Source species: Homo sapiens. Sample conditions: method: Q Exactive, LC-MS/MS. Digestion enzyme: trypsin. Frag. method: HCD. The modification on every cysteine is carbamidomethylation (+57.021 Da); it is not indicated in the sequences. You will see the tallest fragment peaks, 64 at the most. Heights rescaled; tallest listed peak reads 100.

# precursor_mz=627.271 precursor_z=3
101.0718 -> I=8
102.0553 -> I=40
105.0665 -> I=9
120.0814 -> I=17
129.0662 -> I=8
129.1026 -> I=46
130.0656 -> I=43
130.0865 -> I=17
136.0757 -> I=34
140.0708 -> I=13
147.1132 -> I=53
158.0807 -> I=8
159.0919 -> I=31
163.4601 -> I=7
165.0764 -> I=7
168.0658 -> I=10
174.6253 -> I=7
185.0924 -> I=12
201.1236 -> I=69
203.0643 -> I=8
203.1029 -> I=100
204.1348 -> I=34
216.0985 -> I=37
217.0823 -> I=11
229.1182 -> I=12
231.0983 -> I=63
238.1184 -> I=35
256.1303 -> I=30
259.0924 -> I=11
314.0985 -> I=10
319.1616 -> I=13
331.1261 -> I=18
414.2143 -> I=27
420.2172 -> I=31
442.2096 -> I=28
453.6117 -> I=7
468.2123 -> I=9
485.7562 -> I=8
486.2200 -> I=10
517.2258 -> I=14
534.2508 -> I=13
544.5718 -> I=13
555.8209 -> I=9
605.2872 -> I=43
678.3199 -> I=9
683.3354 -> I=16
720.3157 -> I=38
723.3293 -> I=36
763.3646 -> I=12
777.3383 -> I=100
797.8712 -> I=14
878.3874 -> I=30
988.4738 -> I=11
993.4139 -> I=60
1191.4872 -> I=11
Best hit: TEPSAWSQDTGDANTN[Deamidated]GK (confidence 99%)
Modified residues: deamidation on N16
Formula: C76H114N22O34
Calculated monoisotopic mass: 1878.7868 Da
Explained intensity: 66%
Backbone bonds with an ion: 11 of 17
Source protein: Protein LYRIC (MTDH, Q86UE4)
Measured neutral mass: 1878.791 Da
Order taken from the database: T1-E2, P3-A5, W6-Q8, N14-T15
Annotation: 101.0718 immonium Q, 102.0553 immonium E, 129.1026 y(1)-18, 130.0865 y(1)-17, 147.1132 y(1), 159.0919 immonium W, 185.0924 internal-PS, 203.1029 a(2), 204.1348 y(2), 216.0985 internal-SQ, 217.0823 internal-DT, 231.0983 b(2), 238.1184 internal-PSA-18, 256.1303 internal-PSA, 319.1616 y(3), 331.1261 internal-SQD, 442.2096 internal-PSAW, 468.2123 b(5)-18, 486.2200 b(5), 517.2258 y(5)-17, 534.2508 y(5), 605.2872 y(6), 720.3157 y(7), 777.3383 y(8), 878.3874 y(9), 993.4139 y(10), 1191.4872 y(12)-17